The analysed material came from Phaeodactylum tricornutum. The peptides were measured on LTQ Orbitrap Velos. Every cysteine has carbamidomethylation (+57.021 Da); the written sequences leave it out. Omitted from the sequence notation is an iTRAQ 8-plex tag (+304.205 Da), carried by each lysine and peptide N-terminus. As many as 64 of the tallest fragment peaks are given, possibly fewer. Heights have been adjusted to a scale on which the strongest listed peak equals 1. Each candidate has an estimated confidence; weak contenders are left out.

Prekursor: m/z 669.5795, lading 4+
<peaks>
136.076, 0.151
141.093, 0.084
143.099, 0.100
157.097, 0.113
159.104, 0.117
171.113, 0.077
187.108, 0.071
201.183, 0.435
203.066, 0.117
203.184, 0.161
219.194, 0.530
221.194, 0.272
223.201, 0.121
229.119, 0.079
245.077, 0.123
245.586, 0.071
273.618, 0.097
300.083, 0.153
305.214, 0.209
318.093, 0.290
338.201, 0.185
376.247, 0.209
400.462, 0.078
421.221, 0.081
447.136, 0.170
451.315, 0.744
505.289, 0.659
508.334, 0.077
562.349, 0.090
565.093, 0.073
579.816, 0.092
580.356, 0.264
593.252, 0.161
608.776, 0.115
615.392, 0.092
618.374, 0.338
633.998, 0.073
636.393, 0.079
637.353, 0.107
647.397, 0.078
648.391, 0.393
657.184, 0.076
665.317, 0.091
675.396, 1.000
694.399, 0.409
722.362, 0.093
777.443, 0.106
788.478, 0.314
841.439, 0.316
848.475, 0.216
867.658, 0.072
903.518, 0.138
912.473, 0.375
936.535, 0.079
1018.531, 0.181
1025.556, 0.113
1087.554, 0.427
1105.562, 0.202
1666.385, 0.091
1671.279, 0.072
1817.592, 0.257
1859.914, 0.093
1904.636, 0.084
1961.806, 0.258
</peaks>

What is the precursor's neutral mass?
Neutral mass = 4 × (m/z − 1.00728) = 2674.289 Da.

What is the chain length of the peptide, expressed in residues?
The peptide has 19 residues.

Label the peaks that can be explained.
451.315 = y1 +K; 580.356 = y2 +E; 694.399 = y3 +N; 841.439 = y4 +M[+15.9949]; 421.221 = y4²⁺; 912.473 = y5 +A; 1025.556 = y6 +L; 376.247 = b1 +A; 505.289 = b2 +E; 618.374 = b3 +L; 675.396 = b4 +G; 788.478 = b5 +L; 1018.531 = b7 +DD; 1105.562 = b8 +S; 562.349 = y2-H2O; 777.443 = y4-CH4SO; 848.475 = y5-CH4SO; 1087.554 = b8-H2O; 647.397 = a4; 171.113 = int. LG; 187.108 = int. SV; 203.066 = int. DS; 229.119 = int. LD; 245.077 = int. DE; 300.083 = int. DDS-H2O; 318.093 = int. DDS; 447.136 = int. SDDE; 305.214 = cleaved tag

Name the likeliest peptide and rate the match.
AELGLDDSVSDDELAM[+15.9949]NEK
Conf.: 99%

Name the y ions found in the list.
y1, y2, y3, y4, y5 and y6.

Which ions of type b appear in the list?
b1, b2, b3, b4, b5, b7 and b8.

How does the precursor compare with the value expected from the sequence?
The calculated value is m/z 669.5849, and the resulting error is -8.1 ppm.